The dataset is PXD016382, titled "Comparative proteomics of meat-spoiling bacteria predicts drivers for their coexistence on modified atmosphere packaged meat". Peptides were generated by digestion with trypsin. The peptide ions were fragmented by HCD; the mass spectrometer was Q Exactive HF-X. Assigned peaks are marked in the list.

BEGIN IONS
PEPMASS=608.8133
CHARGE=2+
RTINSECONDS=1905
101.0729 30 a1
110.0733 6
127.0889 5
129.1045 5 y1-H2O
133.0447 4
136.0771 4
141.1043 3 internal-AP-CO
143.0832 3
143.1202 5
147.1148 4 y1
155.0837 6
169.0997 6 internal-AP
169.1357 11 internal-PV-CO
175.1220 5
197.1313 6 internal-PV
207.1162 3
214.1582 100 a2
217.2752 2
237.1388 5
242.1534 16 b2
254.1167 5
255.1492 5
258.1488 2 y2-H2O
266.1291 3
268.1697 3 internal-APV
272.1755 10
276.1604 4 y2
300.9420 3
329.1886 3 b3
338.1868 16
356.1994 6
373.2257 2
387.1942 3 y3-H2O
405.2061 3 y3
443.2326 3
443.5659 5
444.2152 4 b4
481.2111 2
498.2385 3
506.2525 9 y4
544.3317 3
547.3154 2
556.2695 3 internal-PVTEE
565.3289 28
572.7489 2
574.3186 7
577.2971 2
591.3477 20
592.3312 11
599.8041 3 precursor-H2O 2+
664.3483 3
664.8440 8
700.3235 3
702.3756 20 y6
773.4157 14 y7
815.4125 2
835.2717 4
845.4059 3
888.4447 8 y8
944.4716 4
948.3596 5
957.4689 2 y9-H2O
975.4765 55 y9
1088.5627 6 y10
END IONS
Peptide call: (+57.02)-ALSDAPVTEEK
Reliability: moderate, 75%
Observed mass: 1215.612 Da